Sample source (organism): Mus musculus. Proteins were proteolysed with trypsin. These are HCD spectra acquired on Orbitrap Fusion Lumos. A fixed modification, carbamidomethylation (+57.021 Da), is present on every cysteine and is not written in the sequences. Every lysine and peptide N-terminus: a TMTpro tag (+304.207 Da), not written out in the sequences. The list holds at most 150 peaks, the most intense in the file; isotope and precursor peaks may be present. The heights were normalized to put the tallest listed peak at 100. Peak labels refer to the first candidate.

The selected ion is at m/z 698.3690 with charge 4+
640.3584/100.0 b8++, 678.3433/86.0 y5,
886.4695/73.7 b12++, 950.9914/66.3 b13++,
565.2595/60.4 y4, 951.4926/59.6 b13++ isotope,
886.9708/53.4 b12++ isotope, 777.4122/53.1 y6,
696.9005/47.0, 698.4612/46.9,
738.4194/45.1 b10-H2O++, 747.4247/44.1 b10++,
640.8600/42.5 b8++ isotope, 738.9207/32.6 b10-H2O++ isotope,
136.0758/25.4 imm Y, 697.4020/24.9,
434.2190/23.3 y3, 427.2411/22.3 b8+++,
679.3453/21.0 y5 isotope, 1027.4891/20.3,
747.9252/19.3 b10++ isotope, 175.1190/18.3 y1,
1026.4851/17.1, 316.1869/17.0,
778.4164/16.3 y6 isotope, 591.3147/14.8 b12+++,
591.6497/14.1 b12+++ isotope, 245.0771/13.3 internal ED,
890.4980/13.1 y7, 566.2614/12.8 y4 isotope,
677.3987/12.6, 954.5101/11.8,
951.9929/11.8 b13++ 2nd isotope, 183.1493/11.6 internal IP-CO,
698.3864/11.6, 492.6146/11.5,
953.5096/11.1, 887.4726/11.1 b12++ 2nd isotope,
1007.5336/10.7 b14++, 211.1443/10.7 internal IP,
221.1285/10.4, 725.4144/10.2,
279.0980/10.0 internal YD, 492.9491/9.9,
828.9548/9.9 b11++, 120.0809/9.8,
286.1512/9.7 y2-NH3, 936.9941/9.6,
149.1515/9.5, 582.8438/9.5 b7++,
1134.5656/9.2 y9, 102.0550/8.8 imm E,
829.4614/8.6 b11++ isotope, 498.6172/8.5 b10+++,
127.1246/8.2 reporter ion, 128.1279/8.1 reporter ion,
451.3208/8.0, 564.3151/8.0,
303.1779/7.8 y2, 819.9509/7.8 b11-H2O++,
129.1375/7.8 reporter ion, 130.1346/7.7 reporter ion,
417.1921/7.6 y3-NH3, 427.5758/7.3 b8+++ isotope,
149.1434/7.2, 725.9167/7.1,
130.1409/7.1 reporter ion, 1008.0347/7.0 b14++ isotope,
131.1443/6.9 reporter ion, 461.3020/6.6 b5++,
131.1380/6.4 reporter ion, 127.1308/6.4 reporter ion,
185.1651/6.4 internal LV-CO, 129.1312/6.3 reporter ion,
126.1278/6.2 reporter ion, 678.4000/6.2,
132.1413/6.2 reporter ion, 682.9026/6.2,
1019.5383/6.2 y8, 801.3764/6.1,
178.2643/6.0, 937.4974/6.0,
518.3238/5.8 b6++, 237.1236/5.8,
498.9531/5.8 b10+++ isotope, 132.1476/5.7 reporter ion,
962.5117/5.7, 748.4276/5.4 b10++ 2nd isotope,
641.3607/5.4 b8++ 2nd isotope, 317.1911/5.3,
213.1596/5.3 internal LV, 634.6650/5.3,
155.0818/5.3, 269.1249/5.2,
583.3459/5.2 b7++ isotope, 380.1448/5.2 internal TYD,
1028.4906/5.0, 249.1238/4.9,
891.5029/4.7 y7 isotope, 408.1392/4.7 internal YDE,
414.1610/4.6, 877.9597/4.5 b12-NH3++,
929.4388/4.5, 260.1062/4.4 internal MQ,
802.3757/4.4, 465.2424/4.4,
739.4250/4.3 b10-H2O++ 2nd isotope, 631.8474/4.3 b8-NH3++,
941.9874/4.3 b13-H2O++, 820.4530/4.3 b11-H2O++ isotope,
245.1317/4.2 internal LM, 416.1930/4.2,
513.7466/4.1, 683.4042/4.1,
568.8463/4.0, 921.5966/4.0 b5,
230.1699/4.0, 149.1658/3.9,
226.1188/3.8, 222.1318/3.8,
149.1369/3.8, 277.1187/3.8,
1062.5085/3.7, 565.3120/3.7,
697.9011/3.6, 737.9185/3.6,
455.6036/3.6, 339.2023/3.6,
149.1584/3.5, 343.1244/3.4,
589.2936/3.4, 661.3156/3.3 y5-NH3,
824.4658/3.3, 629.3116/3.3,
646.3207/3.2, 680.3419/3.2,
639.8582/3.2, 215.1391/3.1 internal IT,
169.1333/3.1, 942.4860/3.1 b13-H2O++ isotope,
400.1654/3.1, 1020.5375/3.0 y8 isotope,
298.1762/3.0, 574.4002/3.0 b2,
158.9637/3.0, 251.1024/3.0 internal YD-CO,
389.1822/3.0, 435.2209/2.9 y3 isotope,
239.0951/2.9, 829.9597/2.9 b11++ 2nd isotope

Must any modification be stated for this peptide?
Negative.

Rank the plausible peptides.
RIPIHNEDITYDELVLMMQR
Estimated probability: 99%

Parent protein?
TFG protein (Tfg, Q9Z1A1), residues 23 to 42.

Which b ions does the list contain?
b2, b5, b6, b7, b8, b10, b11, b12, b13 and b14.